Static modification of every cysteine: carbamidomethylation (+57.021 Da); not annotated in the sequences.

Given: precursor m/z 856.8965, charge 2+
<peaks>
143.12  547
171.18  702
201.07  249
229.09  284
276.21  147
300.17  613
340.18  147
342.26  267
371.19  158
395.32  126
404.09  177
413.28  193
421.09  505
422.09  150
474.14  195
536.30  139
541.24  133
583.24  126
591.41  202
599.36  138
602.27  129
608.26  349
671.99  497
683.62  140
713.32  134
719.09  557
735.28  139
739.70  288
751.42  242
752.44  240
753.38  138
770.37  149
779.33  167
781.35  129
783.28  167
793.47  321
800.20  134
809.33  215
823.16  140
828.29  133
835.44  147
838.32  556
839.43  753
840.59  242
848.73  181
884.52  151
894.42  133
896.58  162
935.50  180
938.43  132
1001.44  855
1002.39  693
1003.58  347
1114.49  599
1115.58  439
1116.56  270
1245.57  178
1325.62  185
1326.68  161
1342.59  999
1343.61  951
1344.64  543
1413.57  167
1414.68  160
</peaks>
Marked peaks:
421.09,y3
591.41,y5
751.42,y6
838.32,y7
1001.44,y8
1114.49,y9
1245.57,y10
1342.59,y11
671.99,y11^2
1413.57,y12
171.18,b2
300.17,b3
371.19,b4
599.36,b6
404.09,y3-NH3
143.12,a2
422.09,y3 isotope
1002.39,y8 isotope
1115.58,y9 isotope
1343.61,y11 isotope
1414.68,y12 isotope
Candidate sequences: {"AVEAPMLYSCGICNK": "almost certain, 99%"}
Modified residues: only the fixed ones
Matched intensity: 51%
Bond coverage: 10 of 14
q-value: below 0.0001
Order taken from the database: A1-V2, G11-I12, C13-K15

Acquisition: Source species: Arabidopsis thaliana. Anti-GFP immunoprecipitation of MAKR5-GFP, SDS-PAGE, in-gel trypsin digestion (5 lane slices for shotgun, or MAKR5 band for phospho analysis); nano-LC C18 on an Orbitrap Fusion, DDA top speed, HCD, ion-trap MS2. Experimental condition: treatment: CLE45 peptide; material: roots; dose: 20 nM; time: 3 h treatment; extract: anti-GFP immunoprecipitate, gel lane 15-250 kDa. Enzyme: trypsin. Mass spectrometer used: Orbitrap Fusion. Fragment m/z values are accurate only to about 0.5.